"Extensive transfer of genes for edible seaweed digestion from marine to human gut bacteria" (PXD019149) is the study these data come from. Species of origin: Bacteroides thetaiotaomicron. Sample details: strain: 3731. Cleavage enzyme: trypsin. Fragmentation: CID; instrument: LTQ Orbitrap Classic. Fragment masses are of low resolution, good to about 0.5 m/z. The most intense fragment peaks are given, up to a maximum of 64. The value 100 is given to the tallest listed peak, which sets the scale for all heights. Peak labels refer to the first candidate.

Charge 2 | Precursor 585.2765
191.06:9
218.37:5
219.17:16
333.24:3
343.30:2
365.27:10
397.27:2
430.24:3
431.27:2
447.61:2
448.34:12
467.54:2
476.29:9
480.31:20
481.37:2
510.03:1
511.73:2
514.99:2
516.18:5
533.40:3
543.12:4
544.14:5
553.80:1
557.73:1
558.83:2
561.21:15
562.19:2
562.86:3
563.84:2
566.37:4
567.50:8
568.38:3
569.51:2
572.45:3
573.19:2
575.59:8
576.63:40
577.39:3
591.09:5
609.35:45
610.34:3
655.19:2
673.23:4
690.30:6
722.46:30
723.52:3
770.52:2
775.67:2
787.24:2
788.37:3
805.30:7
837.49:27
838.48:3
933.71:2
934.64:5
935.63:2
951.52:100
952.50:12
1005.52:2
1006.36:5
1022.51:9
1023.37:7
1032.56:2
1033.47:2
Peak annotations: 191.06 a2+, 219.17 b2+, 333.24 b3+, 365.27 y3+, 430.24 b4-H2O+, 448.34 b4+, 476.29 y8++, 480.31 y4+, 481.37 y4+ iso1, 533.40 a5+, 561.21 b5+, 562.19 b5+ iso1, 576.63 precursor-H2O++, 609.35 y5+, 610.34 y5+ iso1, 690.30 b6+, 722.46 y6+, 723.52 y6+ iso1, 788.37 b7-NH3+, 805.30 b7+, 837.49 y7+, 838.48 y7+ iso1, 951.52 y8+, 952.50 b8+, 1022.51 y9+
Match: FANDLEDFAK
Match probability: 0.99
Mods: none
Elemental formula: C53H76N12O18
Matched intensity: 77%
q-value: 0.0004
Protein match: Translation initiation factor IF-3 (infC, Q8AAP1)
Protein's organism: Bacteroides thetaiotaomicron
Precursor neutral mass: 1168.538 Da
Order not shown by the fragments: A9-K10